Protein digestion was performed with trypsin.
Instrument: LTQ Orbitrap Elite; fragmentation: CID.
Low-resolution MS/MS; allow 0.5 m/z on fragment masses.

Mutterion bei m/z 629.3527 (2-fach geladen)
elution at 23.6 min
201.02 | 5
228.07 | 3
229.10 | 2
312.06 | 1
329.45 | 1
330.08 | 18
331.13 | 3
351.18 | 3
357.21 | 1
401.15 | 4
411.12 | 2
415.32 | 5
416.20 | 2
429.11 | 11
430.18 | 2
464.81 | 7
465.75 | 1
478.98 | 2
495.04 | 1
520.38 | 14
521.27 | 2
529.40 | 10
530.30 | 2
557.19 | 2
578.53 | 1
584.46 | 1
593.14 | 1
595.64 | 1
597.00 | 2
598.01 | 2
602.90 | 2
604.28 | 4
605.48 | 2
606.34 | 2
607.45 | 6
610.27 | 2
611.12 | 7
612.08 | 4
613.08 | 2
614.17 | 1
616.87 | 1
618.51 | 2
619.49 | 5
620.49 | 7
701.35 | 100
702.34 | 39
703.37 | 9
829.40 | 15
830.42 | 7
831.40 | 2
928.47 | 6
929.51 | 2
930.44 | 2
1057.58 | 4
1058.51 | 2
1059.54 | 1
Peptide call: TVEVKPGMK[Acetyl]AR [0.99]
Modifications: acetylation on K9; Molecular formula: C54H96N16O16S; Intensity explained: 75%; Bond coverage: 5 of 10; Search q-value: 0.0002; Taxon: Homo sapiens; Neutral mass: 1256.691 Da
Ion assignments: b(2) at 201.02, y(2)-H2O at 228.07, b(3) at 330.08, y(6) 2+ at 351.18, a(4) at 401.15, y(7) 2+ at 415.32, b(4) at 429.11, b(4) M+1 at 430.18, y(8) 2+ at 464.81, y(9)-H2O 2+ at 520.38, y(9) 2+ at 529.40, b(5) at 557.19, y(5) at 604.28, y(6) at 701.35, y(6) M+1 at 702.34, y(7) at 829.40, y(7) M+1 at 830.42, y(8) at 928.47, y(8) M+1 at 929.51, y(9) at 1057.58, y(9) M+1 at 1058.51